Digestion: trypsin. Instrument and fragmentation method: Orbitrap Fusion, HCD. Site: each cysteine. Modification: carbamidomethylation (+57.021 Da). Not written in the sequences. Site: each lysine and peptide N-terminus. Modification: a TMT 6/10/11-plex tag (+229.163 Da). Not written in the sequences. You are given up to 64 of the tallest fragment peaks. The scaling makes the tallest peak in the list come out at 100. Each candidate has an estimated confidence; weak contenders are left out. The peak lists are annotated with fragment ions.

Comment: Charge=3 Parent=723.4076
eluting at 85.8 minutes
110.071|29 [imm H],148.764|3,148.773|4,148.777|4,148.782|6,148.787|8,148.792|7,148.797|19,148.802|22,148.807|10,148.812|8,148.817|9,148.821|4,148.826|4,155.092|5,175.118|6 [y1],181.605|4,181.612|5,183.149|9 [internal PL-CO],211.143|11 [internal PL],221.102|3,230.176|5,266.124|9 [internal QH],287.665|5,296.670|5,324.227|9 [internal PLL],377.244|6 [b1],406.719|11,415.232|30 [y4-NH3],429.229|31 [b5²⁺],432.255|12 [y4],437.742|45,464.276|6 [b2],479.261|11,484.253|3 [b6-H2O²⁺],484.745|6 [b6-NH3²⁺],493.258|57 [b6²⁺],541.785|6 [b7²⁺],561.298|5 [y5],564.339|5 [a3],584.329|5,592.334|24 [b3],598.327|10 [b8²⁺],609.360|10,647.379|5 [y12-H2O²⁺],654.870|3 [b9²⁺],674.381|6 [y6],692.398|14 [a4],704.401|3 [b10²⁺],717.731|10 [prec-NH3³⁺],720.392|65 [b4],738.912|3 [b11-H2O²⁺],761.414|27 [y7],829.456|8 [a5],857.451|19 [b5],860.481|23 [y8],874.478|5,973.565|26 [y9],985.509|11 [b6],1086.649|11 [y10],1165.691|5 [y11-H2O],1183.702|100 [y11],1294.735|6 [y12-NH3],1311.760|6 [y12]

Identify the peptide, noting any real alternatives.
FSQQHQPLLVSLESLGR
How sure: 99%

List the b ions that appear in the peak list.
b1, b2, b3, b4, b5, b6, b7, b8, b9 and b10.